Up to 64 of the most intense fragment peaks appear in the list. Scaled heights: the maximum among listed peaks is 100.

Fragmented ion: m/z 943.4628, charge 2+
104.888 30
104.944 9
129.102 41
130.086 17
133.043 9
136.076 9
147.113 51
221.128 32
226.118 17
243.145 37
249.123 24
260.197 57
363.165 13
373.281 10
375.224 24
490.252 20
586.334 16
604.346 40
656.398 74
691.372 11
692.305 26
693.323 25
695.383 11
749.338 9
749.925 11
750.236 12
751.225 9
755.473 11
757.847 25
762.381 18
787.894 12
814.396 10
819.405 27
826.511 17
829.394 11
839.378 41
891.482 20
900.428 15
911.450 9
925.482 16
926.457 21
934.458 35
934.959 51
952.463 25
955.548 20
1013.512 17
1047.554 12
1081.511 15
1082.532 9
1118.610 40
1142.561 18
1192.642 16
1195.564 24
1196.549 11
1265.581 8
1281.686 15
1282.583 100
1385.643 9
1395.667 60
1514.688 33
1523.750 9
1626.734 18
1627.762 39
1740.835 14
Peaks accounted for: 129.102: y1-H2O; 130.086: y1-NH3; 147.113: y1; 221.128: a2; 243.145: int(NK); 249.123: b2; 260.197: y2; 363.165: b3; 375.224: y3; 490.252: y4; 586.334: b5-H2O; 604.346: b5; 691.372: b6; 692.305: y6; 762.381: y13(2+); 819.405: y14(2+); 839.378: y7; 934.458: b8; 934.959: precursor-NH3(2+); 952.463: y8; 1047.554: b9; 1081.511: y9; 1195.564: y10; 1282.583: y11; 1395.667: y12; 1523.750: y13; 1626.734: b14
Likeliest peptide: TFNKISNEIFSDDDLK
Confidence: low
Not ruled out: TFNKLSNEIFSDDDLK (low)
I/L variants: identical fragment masses.
Precursor neutral mass: 1884.911 Da

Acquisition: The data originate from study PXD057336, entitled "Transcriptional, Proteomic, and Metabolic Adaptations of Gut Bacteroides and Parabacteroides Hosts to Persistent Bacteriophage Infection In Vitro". Digestion enzyme: trypsin. Peptides were fragmented with HCD and the spectra were recorded on Orbitrap Exploris 480.